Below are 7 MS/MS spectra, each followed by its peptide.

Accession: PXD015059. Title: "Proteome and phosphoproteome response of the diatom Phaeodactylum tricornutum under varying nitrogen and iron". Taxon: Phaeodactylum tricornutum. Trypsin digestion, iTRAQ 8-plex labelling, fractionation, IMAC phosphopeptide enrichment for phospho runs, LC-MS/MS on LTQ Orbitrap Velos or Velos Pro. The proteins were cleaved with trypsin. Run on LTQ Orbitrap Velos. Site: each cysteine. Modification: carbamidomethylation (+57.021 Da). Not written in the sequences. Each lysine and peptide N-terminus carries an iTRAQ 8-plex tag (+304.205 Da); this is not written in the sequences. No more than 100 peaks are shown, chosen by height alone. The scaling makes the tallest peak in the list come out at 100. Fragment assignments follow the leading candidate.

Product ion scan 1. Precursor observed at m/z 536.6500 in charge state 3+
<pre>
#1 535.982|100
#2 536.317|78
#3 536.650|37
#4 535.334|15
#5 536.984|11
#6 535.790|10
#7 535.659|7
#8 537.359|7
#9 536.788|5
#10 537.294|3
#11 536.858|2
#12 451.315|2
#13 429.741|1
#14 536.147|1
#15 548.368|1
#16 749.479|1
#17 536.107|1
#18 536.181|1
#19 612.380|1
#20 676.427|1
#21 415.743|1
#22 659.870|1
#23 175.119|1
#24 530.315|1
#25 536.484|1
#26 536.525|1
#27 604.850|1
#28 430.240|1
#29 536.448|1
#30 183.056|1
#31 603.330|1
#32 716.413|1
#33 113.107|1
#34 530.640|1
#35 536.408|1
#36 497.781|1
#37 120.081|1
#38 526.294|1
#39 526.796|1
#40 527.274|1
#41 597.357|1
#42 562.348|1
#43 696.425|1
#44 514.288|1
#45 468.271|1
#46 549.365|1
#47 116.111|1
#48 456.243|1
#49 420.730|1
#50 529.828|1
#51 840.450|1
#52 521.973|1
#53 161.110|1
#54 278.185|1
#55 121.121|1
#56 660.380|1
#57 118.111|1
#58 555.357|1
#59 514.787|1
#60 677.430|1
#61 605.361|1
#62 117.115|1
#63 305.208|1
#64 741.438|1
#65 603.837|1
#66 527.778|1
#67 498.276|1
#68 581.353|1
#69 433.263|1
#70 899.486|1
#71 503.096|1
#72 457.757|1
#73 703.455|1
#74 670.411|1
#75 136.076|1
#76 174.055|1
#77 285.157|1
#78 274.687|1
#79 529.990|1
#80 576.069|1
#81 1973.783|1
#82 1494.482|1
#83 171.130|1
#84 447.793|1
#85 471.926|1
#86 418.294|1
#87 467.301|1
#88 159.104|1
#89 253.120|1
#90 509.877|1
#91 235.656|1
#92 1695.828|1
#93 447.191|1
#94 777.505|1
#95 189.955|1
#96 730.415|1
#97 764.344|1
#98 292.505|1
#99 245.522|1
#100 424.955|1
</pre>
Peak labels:
* 175.119 = y1 +R
* 555.357 = y5
* 278.185 = y5^2
* 612.380 = y6 +G
* 899.486 = y9 +SAE
* 433.263 = b5^2
* 497.781 = b6^2 +E
* 526.294 = b7^2 +G
* 603.330 = b9^2 +PG
* 659.870 = b10^2 +L
* 716.413 = b11^2 +I
* 529.990 = precursor-H2O^3
* 530.315 = precursor-NH3^3
* 535.982 = precursor^3
* 113.107 = reporter ion
* 116.111 = reporter ion
* 117.115 = reporter ion
* 118.111 = reporter ion
* 121.121 = reporter ion
* 526.796 = b7^2 M+1
* 603.837 = b9^2 M+1
Top hit: RVFSAEGPGLIR at M+2 - 0.99

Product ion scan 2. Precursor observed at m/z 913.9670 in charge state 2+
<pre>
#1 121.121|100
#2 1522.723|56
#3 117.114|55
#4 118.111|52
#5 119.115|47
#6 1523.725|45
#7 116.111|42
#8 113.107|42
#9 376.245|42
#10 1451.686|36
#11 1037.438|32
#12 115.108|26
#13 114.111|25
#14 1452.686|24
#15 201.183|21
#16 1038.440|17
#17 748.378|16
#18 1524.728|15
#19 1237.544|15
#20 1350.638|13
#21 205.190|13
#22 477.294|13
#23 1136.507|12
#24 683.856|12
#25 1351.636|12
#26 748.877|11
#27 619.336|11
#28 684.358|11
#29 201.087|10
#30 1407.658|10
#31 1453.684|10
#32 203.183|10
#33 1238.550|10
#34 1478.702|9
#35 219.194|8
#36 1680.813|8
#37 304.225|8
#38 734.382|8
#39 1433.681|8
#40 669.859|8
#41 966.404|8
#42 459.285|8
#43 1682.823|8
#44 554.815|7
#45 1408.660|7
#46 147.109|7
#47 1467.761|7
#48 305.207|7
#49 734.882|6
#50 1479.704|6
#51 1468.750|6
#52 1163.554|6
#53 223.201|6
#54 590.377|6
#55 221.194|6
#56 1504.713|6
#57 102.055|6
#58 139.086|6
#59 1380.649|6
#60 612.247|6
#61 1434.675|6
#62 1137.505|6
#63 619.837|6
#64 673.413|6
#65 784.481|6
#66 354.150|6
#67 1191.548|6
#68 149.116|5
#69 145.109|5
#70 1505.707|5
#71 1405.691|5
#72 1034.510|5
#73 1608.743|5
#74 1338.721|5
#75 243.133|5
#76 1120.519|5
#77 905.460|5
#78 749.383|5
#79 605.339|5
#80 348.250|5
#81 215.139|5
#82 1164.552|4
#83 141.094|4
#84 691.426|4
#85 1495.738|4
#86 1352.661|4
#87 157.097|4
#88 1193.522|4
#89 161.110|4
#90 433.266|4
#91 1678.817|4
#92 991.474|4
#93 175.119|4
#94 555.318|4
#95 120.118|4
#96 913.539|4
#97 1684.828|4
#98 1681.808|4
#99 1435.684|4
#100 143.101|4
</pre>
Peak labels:
* 612.247 = y5
* 1037.438 = y9
* 1136.507 = y10 +V
* 1237.544 = y11 +T
* 1350.638 = y12 +L
* 1451.686 = y13 +T
* 376.245 = b1 +A
* 477.294 = b2 +T
* 590.377 = b3 +L
* 691.426 = b4 +T
* 1495.738 = b11
* 201.087 = y2-H2O
* 1433.681 = y13-H2O
* 459.285 = b2-H2O
* 673.413 = b4-H2O
* 1478.702 = b11-NH3
* 348.250 = a1
* 1467.761 = a11
* 905.460 = precursor-NH3^2
* 102.055 = imm E
* 113.107 = reporter ion
* 114.111 = reporter ion
* 115.108 = reporter ion
* 116.111 = reporter ion
* 117.114 = reporter ion
* 118.111 = reporter ion
* 119.115 = reporter ion
* 120.118 = reporter ion
* 121.121 = reporter ion
* 1038.440 = y9 M+1
* 1137.505 = y10 M+1
* 1238.550 = y11 M+1
* 1351.636 = y12 M+1
* 1434.675 = y13-H2O M+1
* 1435.684 = y13-H2O M+2
* 1452.686 = y13 M+1
* 1453.684 = y13 M+2
* 1479.704 = b11-NH3 M+1
Top hit: ATLTVPAQEEEIEA with a sodium ion in place of a proton (+21.982 Da); the site is not settled - 0.90

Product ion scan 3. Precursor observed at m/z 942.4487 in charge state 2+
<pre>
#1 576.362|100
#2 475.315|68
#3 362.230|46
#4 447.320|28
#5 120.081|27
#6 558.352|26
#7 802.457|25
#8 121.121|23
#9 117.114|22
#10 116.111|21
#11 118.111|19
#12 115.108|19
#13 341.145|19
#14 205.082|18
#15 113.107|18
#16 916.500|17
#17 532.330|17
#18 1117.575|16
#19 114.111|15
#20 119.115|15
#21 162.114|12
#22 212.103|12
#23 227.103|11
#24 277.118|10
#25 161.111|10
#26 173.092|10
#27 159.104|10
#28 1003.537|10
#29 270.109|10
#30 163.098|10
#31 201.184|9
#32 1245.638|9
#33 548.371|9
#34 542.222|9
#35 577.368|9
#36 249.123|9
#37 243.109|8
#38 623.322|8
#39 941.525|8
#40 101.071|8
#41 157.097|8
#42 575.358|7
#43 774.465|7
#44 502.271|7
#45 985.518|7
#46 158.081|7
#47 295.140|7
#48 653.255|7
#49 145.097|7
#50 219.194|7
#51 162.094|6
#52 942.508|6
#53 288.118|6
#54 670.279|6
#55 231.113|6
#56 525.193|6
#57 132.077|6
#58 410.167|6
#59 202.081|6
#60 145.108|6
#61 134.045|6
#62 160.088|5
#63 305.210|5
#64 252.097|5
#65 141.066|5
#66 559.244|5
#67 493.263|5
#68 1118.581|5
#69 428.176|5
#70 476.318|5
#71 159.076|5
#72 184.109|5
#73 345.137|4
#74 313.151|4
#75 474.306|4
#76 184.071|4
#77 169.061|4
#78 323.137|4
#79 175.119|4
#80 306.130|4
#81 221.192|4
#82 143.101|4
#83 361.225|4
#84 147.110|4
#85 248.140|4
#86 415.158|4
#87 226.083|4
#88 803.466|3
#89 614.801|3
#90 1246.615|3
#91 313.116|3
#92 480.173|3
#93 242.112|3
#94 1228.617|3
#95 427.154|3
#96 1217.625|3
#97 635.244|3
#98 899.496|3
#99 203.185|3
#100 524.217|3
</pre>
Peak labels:
* 134.045 = y1 +D
* 205.082 = y2 +A
* 306.130 = y3 +T
* 362.230 = b1 +G
* 475.315 = b2 +I
* 576.362 = b3 +T
* 802.457 = b5 +PE
* 916.500 = b6 +N
* 1003.537 = b7 +S
* 1117.575 = b8 +N
* 1245.638 = b9 +Q
* 288.118 = y3-H2O
* 345.137 = y4-H2O
* 558.352 = b3-H2O
* 985.518 = b7-H2O
* 1228.617 = b9-NH3
* 447.320 = a2
* 548.371 = a3
* 774.465 = a5
* 141.066 = internal-GT-H2O
* 145.097 = internal-TA-CO
* 159.076 = internal-GT
* 173.092 = internal-TA
* 184.071 = internal-NS-H2O
* 202.081 = internal-NS
* 227.103 = internal-PE
* 243.109 = internal-NQ
* 249.123 = internal-FE-CO
* 277.118 = internal-FE
* 341.145 = internal-PEN
* 428.176 = internal-PENS
* 542.222 = internal-PENSN
* 670.279 = internal-PENSNQ
* 101.071 = imm Q
* 305.210 = intact tag
* 113.107 = reporter ion
* 114.111 = reporter ion
* 115.108 = reporter ion
* 116.111 = reporter ion
* 117.114 = reporter ion
* 118.111 = reporter ion
* 119.115 = reporter ion
* 121.121 = reporter ion
* 476.318 = b2 M+1
* 577.368 = b3 M+1
* 803.466 = b5 M+1
* 1118.581 = b8 M+1
Top hit: GITPENSNQFEGTAD - 0.99

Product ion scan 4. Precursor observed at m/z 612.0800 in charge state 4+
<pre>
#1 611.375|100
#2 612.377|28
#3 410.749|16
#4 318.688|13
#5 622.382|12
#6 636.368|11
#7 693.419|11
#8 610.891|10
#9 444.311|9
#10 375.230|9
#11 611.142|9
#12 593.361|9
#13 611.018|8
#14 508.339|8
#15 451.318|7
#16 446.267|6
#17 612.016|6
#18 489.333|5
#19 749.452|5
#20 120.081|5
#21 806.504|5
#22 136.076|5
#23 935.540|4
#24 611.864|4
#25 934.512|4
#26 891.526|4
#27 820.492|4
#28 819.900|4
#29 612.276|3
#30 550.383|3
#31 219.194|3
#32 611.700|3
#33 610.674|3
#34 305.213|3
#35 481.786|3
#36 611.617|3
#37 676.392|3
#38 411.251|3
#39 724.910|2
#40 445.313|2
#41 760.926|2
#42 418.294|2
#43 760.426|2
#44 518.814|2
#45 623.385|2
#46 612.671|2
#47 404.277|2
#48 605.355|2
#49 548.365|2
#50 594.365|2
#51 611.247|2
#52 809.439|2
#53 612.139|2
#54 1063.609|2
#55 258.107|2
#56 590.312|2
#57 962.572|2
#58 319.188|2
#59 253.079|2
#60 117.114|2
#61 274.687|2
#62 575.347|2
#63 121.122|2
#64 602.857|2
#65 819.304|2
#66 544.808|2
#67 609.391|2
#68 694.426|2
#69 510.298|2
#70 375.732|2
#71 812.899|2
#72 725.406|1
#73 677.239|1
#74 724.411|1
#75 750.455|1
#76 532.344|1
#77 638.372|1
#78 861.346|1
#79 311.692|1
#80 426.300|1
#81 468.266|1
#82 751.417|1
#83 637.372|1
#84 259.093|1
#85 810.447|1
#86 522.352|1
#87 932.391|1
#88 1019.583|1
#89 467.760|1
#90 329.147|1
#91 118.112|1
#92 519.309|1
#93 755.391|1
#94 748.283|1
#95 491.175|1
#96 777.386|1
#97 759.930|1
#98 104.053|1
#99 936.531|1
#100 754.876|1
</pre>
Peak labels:
* 451.318 = y1 +K
* 508.339 = y2 +G
* 622.382 = y3 +N
* 311.692 = y3^2
* 693.419 = y4 +A
* 806.504 = y5 +L
* 935.540 = y6 +E
* 1063.609 = y7 +Q
* 777.386 = y12^2
* 812.899 = y13^2 +A
* 418.294 = b1 +L
* 489.333 = b2 +A
* 636.368 = b3 +M[+15.9949]
* 749.452 = b4 +L
* 820.492 = b5 +A
* 891.526 = b6 +A
* 962.572 = b7 +A
* 1019.583 = b8 +G
* 605.355 = y3-NH3
* 676.392 = y4-NH3
* 329.147 = internal-AQE
* 491.175 = internal-CMAQ
* 104.053 = imm M
* 305.213 = intact tag
* 117.114 = reporter ion
* 118.112 = reporter ion
* 121.122 = reporter ion
* 623.385 = y3 M+1
* 637.372 = b3 M+1
* 694.426 = y4 M+1
* 750.455 = b4 M+1
Top hit: LAM[+15.9949]LAAAGCMAQELANGK at M+1 - 0.99

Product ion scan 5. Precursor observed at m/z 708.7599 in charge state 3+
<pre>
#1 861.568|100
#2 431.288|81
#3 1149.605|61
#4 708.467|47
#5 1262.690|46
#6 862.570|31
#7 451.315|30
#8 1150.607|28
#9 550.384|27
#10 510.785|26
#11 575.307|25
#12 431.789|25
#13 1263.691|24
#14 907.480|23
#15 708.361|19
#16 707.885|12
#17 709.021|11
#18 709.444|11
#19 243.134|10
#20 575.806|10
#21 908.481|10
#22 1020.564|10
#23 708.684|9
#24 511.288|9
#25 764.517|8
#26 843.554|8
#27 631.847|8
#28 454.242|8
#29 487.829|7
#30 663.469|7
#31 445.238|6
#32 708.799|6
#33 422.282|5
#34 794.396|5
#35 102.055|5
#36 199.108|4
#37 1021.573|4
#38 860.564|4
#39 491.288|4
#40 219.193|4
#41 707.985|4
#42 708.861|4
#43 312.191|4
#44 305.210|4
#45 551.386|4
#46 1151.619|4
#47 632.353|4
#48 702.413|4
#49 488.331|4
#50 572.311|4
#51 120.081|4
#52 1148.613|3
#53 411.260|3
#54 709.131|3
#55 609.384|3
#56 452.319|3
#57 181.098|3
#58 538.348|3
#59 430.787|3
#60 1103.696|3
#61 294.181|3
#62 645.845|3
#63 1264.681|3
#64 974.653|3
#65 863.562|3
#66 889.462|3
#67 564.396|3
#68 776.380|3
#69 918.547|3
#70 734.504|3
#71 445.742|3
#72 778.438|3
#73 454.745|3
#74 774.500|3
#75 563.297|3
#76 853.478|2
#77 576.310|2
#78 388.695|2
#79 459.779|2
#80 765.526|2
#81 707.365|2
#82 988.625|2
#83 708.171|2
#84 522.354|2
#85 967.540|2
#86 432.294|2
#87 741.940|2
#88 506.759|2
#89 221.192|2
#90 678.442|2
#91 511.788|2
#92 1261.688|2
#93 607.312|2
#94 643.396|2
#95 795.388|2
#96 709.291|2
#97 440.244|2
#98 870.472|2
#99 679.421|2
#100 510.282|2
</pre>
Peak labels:
* 451.315 = y1 +K
* 550.384 = y2 +V
* 663.469 = y3 +L
* 764.517 = y4 +T
* 861.568 = y5 +P
* 431.288 = y5^2
* 974.653 = y6 +I
* 487.829 = y6^2
* 1103.696 = y7 +E
* 491.288 = b1 +W
* 794.396 = b4 +SES
* 907.480 = b5 +I
* 1020.564 = b6 +L
* 1149.605 = b7 +E
* 1262.690 = b8 +I
* 843.554 = y5-H2O
* 422.282 = y5-H2O^2
* 776.380 = b4-H2O
* 889.462 = b5-H2O
* 702.413 = precursor-H2O^3
* 181.098 = internal-PT-H2O
* 199.108 = internal-PT
* 243.134 = internal-LE
* 294.181 = internal-IPT-H2O
* 312.191 = internal-IPT
* 411.260 = internal-PTLV
* 102.055 = imm E
* 305.210 = intact tag
* 431.789 = y5^2 M+1
* 432.294 = y5^2 M+2
* 452.319 = y1 M+1
* 488.331 = y6^2 M+1
* 551.386 = y2 M+1
* 765.526 = y4 M+1
* 862.570 = y5 M+1
* 908.481 = b5 M+1
* 1021.573 = b6 M+1
* 1150.607 = b7 M+1
* 1151.619 = b7 M+2
* 1263.691 = b8 M+1
Top hit: WSESILEIPTLVK at M+1 - 0.99

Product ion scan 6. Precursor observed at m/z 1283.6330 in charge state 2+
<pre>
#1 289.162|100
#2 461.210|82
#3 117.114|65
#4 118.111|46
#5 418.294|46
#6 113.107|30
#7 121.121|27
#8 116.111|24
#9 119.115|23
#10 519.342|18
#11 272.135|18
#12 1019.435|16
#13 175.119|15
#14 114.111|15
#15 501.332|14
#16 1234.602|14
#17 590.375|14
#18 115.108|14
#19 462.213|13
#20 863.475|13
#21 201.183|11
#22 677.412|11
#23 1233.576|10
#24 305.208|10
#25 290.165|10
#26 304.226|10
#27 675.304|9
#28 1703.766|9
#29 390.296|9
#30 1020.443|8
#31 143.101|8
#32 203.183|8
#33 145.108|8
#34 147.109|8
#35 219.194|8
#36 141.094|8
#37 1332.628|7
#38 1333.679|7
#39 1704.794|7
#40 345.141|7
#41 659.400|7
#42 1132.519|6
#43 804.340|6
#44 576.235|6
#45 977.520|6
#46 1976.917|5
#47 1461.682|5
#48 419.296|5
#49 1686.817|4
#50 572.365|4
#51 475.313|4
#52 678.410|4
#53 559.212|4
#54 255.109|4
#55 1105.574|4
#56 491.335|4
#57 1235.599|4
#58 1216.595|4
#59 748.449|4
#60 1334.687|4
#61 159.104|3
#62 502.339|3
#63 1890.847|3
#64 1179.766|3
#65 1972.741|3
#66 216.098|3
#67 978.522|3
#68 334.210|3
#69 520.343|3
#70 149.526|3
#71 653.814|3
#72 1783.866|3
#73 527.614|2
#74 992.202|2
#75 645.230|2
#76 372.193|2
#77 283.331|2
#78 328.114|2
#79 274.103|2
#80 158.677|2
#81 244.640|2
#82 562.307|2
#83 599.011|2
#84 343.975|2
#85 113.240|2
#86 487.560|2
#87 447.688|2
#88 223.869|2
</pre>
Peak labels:
* 175.119 = y1 +R
* 289.162 = y2 +N
* 461.210 = y4 +GD
* 576.235 = y5 +D
* 675.304 = y6 +V
* 804.340 = y7 +Q[+0.9840]
* 1019.435 = y9 +SQ
* 1132.519 = y10 +I
* 1233.576 = y11 +T
* 1332.628 = y12 +V
* 1461.682 = y13 +E
* 1703.766 = y15 +NQ
* 418.294 = b1 +L
* 519.342 = b2 +T
* 590.375 = b3 +A
* 677.412 = b4 +S
* 748.449 = b5 +A
* 863.475 = b6 +D
* 977.520 = b7 +N
* 1105.574 = b8 +Q
* 1234.602 = b9 +E
* 1333.679 = b10 +V
* 272.135 = y2-NH3
* 559.212 = y5-NH3
* 501.332 = b2-H2O
* 572.365 = b3-H2O
* 659.400 = b4-H2O
* 1216.595 = b9-H2O
* 390.296 = a1
* 216.098 = internal-SQ
* 274.103 = internal-SAD
* 345.141 = internal-SQQ[+0.9840]
* 113.107 = reporter ion
* 114.111 = reporter ion
* 115.108 = reporter ion
* 116.111 = reporter ion
* 117.114 = reporter ion
* 118.111 = reporter ion
* 119.115 = reporter ion
* 121.121 = reporter ion
* 290.165 = y2 M+1
* 419.296 = b1 M+1
* 462.213 = y4 M+1
* 502.339 = b2-H2O M+1
* 520.343 = b2 M+1
* 678.410 = b4 M+1
* 978.522 = b7 M+1
* 1020.443 = y9 M+1
* 1235.599 = b9 M+1
* 1334.687 = b10 M+1
Top hit: LTASADNQEVTISQQ[+0.9840]VDGDNR - 0.90 or LTASADNQEVTISQ[+0.9840]QVDGDNR - 0.10

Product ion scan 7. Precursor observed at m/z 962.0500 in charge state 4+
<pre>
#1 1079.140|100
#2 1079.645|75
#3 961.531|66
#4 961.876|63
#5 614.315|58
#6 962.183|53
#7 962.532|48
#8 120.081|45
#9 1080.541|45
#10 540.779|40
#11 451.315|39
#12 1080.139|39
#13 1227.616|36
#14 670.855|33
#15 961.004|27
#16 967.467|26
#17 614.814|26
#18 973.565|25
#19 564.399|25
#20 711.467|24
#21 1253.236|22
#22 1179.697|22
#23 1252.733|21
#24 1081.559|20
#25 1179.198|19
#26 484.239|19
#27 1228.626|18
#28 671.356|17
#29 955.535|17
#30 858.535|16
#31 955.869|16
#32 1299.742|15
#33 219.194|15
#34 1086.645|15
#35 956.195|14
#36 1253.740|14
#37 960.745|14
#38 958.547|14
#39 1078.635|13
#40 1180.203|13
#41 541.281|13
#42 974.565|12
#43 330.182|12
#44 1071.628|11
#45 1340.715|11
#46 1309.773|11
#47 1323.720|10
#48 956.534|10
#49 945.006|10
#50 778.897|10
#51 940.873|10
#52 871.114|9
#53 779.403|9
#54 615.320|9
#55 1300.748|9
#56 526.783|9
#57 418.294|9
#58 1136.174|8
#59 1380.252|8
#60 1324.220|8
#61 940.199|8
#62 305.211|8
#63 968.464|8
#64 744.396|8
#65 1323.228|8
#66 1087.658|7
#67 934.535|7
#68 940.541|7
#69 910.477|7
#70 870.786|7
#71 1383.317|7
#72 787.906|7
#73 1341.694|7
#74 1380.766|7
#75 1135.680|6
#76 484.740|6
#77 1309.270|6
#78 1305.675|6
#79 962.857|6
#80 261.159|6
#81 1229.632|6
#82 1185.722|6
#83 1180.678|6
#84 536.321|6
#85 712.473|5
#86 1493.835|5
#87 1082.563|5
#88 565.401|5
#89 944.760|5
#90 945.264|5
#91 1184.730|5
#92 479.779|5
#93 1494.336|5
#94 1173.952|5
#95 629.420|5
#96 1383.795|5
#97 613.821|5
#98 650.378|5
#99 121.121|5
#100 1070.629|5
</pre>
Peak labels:
* 451.315 = y1 +K
* 564.399 = y2 +L
* 711.467 = y3 +F
* 858.535 = y4 +F
* 973.565 = y5 +D
* 1086.645 = y6 +I
* 1079.140 = y13^2
* 1135.680 = y14^2 +L
* 1179.198 = y15^2 +S
* 1252.733 = y16^2 +F
* 1309.270 = y17^2 +L
* 418.294 = b1 +I
* 967.467 = b6
* 1080.541 = b7 +I
* 1227.616 = b8 +F
* 1340.715 = b9 +L
* 1323.228 = b18^2
* 1070.629 = y13-NH3^2
* 261.159 = internal-IF
* 958.547 = internal-PVKEAE
* 305.211 = intact tag
* 121.121 = reporter ion
* 565.401 = y2 M+1
* 712.473 = y3 M+1
* 968.464 = b6 M+1
* 974.565 = y5 M+1
* 1079.645 = y13^2 M+1
* 1080.139 = y13^2 M+2
* 1087.658 = y6 M+1
* 1136.174 = y14^2 M+1
* 1179.697 = y15^2 M+1
* 1180.203 = y15^2 M+2
* 1228.626 = b8 M+1
* 1229.632 = b8 M+2
* 1253.236 = y16^2 M+1
* 1253.740 = y16^2 M+2
* 1309.773 = y17^2 M+1
* 1323.720 = b18^2 M+1
* 1324.220 = b18^2 M+2
Top hit: IGSM[+15.9949]EEIFLFSLPVKEAEIIDFFLK at M+1 - 0.99